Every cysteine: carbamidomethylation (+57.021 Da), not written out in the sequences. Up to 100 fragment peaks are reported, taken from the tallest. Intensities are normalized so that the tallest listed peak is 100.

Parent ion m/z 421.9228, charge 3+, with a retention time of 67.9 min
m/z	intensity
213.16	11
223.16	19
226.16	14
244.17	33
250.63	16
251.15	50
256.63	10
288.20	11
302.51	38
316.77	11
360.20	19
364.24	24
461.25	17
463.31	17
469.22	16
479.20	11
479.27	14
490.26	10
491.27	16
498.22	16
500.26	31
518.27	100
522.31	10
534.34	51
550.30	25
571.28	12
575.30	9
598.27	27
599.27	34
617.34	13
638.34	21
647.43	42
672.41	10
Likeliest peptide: LHLVALVGTQGR (confidence 0.99)
Monoisotopic mass: 1262.7459 Da; Error: +0.5 ppm; Bond coverage: 8 of 11; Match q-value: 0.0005; Precursor neutral mass: 1262.747 Da; Stretches of unproven order: L1-H2, Q10-R12
Peaks accounted for: int LV = 213.16; a2 = 223.16; y5-H2O^2 = 250.63; b2 = 251.15; y3 = 360.20; b3 = 364.24; y4 = 461.25; b4 = 463.31; y5-H2O = 500.26; y5 = 518.27; b5 = 534.34; y6 = 617.34; b6 = 647.43

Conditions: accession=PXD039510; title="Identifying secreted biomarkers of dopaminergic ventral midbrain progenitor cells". This one is from Homo sapiens. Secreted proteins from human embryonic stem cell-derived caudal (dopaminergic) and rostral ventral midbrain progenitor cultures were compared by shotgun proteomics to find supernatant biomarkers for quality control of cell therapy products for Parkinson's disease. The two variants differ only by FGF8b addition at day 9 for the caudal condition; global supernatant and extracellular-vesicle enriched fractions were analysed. Recorded for this sample: method: label-free LC-MS/MS, Q Exactive HF-X. The protease here was trypsin. Ion dissociation was performed by HCD.